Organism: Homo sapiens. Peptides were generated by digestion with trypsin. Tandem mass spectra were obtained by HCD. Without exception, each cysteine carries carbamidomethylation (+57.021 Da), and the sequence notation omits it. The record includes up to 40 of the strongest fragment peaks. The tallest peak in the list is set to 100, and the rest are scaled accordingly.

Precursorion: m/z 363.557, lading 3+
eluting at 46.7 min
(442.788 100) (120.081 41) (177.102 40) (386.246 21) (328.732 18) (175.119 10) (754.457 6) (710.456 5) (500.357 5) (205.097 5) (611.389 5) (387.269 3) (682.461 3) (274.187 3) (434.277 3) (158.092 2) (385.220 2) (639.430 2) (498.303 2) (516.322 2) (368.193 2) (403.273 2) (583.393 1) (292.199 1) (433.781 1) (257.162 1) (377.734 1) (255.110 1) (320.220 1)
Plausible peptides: {"GFLDRLLVR": "confident, 99%"}
Monoisotopic mass: 1087.6502 Da
Explained intensity: 93%
Taxon: Homo sapiens
Assigned peaks: 175.12 -> y1 | 274.19 -> y2 | 387.27 -> y3 | 500.36 -> y4 | 328.73 -> y5 2+ | 386.25 -> y6 2+ | 442.79 -> y7 2+ | 516.32 -> y8 2+ | 205.10 -> b2 | 158.09 -> y1-NH3 | 257.16 -> y2-NH3 | 639.43 -> y5-NH3 | 320.22 -> y5-NH3 2+ | 754.46 -> y6-NH3 | 377.73 -> y6-NH3 2+ | 433.78 -> y7-H2O 2+ | 434.28 -> y7-NH3 2+ | 177.10 -> a2 | 385.22 -> int(LDR) | 498.30 -> int(LDRL) | 120.08 -> immonium F